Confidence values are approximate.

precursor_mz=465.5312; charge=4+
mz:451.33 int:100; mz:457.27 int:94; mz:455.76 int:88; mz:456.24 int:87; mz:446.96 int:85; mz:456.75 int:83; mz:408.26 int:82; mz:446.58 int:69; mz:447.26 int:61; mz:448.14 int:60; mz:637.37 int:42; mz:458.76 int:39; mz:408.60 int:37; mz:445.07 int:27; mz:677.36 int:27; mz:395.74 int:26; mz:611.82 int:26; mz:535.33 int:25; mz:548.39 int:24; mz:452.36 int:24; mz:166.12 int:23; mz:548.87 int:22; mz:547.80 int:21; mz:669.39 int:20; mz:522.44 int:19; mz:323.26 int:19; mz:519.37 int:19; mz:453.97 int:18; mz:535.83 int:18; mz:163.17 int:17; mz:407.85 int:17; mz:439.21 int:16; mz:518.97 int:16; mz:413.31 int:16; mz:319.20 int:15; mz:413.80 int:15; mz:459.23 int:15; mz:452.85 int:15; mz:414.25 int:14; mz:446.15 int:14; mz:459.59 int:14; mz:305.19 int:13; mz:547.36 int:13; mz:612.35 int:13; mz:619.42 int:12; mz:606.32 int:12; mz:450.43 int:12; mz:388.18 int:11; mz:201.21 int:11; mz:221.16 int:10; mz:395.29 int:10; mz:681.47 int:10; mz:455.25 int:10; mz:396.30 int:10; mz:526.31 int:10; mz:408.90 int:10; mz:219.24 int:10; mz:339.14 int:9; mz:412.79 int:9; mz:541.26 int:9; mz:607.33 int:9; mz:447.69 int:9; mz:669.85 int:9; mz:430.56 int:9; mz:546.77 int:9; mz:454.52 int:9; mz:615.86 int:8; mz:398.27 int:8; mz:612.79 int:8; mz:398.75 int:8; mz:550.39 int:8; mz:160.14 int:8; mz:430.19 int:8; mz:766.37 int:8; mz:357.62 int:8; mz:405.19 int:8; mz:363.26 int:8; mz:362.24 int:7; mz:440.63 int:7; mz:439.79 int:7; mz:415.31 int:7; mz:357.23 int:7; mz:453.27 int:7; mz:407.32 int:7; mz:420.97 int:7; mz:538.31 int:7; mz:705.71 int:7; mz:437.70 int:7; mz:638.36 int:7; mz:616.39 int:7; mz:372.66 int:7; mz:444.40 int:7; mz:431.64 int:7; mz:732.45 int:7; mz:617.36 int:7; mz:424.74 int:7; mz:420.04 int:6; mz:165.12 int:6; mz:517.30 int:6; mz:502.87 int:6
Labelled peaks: 339.14 is b4 2+; 362.24 is b1; 395.74 is b5 2+; 451.33 is y1; 452.36 is y1 M+1; 457.27 is y7 3+; 522.44 is y2; 535.33 is y4 2+; 606.32 is b3; 637.37 is y3; 638.36 is y3 M+1; 669.39 is b7 2+; 677.36 is b4
Best hit: (+304.21)-GEN(+0.98)ALK(+304.21)DAK(+304.21)
Probability: 95%
Could also be: none
PTMs: an iTRAQ 8-plex tag on the N-terminus, deamidation on N3, an iTRAQ 8-plex tag on K6 and an iTRAQ 8-plex tag on K9
Elemental formula: C60[13C]21H139N20[15N]3O25
Cleavages seen: 8 of 8
Precursor neutral mass: 1858.096 Da
Order not fixed by the main ion series: none

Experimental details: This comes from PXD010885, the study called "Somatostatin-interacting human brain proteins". The sample material stems from Homo sapiens. Recorded for this sample: material: brain frontal lobe extract; clinical group: non-dementia postmortem; extract: streptavidin affinity capture eluate with biotinylated somatostatin peptide baits; mixed baits: SST28, SST14, SST14Δ7–10 control. Enzyme used for proteolysis: trypsin. The mass spectrometer used was Orbitrap Fusion ETD, with CID as the fragmentation method. MS2 resolution: low (0.5 m/z tolerance).